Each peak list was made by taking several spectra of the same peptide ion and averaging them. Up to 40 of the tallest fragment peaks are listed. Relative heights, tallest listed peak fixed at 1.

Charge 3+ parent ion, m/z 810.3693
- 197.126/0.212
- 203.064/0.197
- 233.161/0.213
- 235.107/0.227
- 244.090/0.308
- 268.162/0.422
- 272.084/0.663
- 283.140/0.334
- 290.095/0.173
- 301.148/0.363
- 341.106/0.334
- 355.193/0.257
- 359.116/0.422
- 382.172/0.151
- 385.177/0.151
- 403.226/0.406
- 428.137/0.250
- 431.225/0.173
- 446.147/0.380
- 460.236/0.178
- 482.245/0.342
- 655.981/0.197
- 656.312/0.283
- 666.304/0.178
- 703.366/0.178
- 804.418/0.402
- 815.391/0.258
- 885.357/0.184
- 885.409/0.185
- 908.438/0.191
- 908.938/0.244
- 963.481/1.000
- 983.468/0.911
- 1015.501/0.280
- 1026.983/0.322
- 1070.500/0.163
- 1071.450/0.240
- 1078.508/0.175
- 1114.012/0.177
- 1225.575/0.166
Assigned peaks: {"int PV": 197.126, "b2": 203.064, "int AY": 235.107, "int PVA": 268.162, "b3-18": 272.084, "b3": 290.095, "int SPVA": 355.193, "b4-18": 359.116, "int AYF": 382.172, "int PVAY": 431.225, "b5-18": 446.147, "y4": 460.236, "y8^2": 482.245, "y6": 703.366, "y14^2": 885.409, "y8": 963.481, "y16^2": 983.468, "y17^2": 1026.983, "y18^2": 1070.500, "y9": 1078.508, "y19^2": 1114.012, "y10": 1225.575}
Proposed peptide: DSSSSPVAYFYFDPYSRPSEK [99%]
Monoisotopic mass: 2428.0859 Da
Explained intensity: 60%

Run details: Species of origin: Zea mays. Precursor fragmentation: CID.